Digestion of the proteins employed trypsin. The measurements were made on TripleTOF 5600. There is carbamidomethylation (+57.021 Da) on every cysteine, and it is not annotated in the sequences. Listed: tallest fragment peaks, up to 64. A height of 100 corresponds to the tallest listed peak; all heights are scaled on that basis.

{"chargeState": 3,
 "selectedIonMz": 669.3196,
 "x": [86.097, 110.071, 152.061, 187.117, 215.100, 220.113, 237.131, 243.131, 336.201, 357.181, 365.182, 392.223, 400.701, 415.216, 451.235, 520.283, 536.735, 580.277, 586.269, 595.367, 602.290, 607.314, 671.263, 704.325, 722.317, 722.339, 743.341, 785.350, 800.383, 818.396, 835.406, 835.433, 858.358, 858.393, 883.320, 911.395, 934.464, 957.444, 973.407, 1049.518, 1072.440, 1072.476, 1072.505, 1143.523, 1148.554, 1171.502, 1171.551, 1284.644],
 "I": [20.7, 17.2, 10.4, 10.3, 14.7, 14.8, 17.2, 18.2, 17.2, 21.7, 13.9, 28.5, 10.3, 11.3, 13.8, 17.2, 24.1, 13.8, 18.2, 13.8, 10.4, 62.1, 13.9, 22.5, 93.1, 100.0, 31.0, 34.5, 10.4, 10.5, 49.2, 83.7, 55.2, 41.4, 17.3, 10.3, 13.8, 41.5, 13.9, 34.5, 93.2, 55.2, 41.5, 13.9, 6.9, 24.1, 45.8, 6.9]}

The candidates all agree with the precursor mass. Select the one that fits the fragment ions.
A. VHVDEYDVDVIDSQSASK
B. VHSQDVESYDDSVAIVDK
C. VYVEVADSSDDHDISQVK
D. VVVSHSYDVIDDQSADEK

Pick A, VHVDEYDVDVIDSQSASK. b and y ion matches: 15 for A, 1 for B, 1 for C and 0 for D.

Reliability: firm, 99%
Identified fragments:
86.10	immonium L/I
110.07	immonium H
237.13	b(2)
336.20	b(3)
392.22	y(4)
451.24	b(4)
520.28	y(5)
536.74	b(9)(2+)
580.28	b(5)
586.27	b(10)(2+)
607.31	y(6)
704.33	y(7)-H2O
722.34	y(7)
743.34	b(6)
818.40	y(8)-NH3
835.41	y(8)
858.36	b(7)
957.44	b(8)
1049.52	y(10)
1072.48	b(9)
1171.55	b(10)
1284.64	b(11)